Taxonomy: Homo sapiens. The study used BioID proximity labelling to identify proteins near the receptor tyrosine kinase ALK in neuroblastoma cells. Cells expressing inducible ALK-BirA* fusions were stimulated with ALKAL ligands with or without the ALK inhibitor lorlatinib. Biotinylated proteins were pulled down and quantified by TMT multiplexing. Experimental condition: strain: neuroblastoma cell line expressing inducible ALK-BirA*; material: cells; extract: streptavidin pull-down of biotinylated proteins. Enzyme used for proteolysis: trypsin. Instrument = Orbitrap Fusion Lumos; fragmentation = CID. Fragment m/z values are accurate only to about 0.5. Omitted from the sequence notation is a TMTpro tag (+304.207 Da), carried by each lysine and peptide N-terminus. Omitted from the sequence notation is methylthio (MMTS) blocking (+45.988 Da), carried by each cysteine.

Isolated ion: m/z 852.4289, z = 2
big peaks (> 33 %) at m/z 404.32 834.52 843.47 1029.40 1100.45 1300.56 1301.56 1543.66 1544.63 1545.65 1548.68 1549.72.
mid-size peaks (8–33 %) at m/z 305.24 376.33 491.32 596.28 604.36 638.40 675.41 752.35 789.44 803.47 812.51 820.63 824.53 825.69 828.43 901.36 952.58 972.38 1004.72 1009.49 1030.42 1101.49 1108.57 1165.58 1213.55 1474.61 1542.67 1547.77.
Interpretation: VSLAGACGVGGYGSR (secure)
PTMs: only the fixed ones
Calculated mass: 1702.8456 Da
Intensity explained: 56%
Cleavages seen: 10 of 14
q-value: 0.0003
Measured neutral mass: 1702.843 Da
Labelled peaks:
596.28,y6
752.35,y8 +GV
901.36,y9 +C
972.38,y10 +A
1029.40,y11 +G
1100.45,y12 +A
1213.55,y13 +L
1300.56,y14 +S
404.32,b1 +V
491.32,b2 +S
604.36,b3 +L
675.41,b4 +A
803.47,b6 +GA
952.58,b7 +C
1009.49,b8 +G
1108.57,b9 +V
1165.58,b10 +G
376.33,a1
843.47,p-H2O^2
1030.42,y11 iso1
1101.49,y12 iso1
1301.56,y14 iso1